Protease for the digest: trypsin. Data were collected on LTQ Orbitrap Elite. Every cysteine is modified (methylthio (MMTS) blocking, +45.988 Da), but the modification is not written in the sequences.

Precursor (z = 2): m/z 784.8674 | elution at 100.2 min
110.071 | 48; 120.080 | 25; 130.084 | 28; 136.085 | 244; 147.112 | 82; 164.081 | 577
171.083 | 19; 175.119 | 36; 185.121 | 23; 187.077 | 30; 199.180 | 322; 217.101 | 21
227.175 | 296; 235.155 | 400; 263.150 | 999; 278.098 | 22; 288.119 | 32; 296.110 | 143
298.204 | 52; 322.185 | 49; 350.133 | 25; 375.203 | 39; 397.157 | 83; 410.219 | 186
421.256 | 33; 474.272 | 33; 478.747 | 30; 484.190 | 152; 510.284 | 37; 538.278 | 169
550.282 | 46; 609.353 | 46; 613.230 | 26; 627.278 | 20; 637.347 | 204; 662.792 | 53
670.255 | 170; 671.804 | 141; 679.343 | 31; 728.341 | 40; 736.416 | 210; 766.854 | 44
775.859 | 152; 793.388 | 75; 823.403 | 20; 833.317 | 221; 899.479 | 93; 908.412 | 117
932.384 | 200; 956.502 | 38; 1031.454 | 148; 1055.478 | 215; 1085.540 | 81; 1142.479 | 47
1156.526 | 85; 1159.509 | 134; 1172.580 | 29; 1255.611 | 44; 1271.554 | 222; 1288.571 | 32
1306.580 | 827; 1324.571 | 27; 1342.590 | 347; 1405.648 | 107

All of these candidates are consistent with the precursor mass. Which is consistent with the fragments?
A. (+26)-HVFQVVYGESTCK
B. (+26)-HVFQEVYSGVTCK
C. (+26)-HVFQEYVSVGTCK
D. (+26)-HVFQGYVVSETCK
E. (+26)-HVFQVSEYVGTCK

Answer: A

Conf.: 85%
Annotated peaks: 147.112 -> y1+; 296.110 -> y2+; 397.157 -> y3+; 484.190 -> y4+; 613.230 -> y5+; 670.255 -> y6+; 833.317 -> y7+; 932.384 -> y8+; 1031.454 -> y9+; 1159.509 -> y10+; 1306.580 -> y11+; 1405.648 -> y12+; 164.081 -> b1+; 263.150 -> b2+; 410.219 -> b3+; 538.278 -> b4+; 637.347 -> b5+; 736.416 -> b6+; 899.479 -> b7+; 956.502 -> b8+; 1085.540 -> b9+; 1172.580 -> b10+; 130.084 -> y1-NH3+; 278.098 -> y2-H2O+; 1142.479 -> y10-NH3+; 1288.571 -> y11-H2O+; 1255.611 -> b11-H2O+; 136.085 -> a1+; 235.155 -> a2+; 510.284 -> a4+; 609.353 -> a5+; 775.859 -> precursor-H2O++; 350.133 -> YGE internal; 375.203 -> VFQ internal; 474.272 -> VFQV internal; 110.071 -> imm H; 120.080 -> imm F